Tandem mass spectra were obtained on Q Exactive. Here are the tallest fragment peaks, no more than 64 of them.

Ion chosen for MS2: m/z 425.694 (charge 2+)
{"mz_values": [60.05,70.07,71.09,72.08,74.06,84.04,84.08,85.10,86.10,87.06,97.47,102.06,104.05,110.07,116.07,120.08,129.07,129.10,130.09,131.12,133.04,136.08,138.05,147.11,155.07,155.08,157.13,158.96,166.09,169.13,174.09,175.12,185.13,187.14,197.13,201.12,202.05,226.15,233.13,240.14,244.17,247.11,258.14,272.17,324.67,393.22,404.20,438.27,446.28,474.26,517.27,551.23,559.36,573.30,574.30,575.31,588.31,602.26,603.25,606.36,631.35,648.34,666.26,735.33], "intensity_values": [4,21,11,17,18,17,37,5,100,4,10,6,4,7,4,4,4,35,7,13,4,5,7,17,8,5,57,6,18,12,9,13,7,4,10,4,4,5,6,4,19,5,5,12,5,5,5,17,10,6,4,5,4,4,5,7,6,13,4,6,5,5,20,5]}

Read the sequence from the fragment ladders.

With a charge of 2+, the precursor at m/z 425.694 amounts to 849.373 Da as a neutral molecule.

y-ion series, C-terminus onward, starting at 19.018 (water plus a proton):
y1 147.11: +128.09 = K
y2 244.17: +97.06 = P
y3 404.20: +160.03 = C(+57.02)
y4 551.23: +147.03 = M(+15.99)
y5 666.26: +115.03 = D
Delta (MH+ - last y): 184.12 = a gap consistent with A + L/I

Together the steps give <gap 184.12>DM(ox)C(cam)PK, with each open stretch written as its mass.

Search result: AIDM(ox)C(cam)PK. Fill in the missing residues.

The gap of 184.12 is AI, calculated 184.121.
Its calculated mass is 849.372 Da, and the precursor gives 849.373.

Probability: 0.99
Interpreted peaks: 147.11 (y_1 +K); 244.17 (y_2 +P); 404.20 (y_3 +C(cam)); 551.23 (y_4 +M(ox)); 666.26 (y_5 +D); 185.13 (b_2 +AI); 129.10 (y_1-H2O); 130.09 (y_1-NH3); 226.15 (y_2-H2O); 602.26 (y_5-CH4SO); 157.13 (a_2); 70.07 (imm(P)); 84.08 (imm(K-NH3)); 86.10 (imm(L/I)); 104.05 (imm(M)); 133.04 (imm(C(cam))); 603.25 (y_5-CH4SO M+1)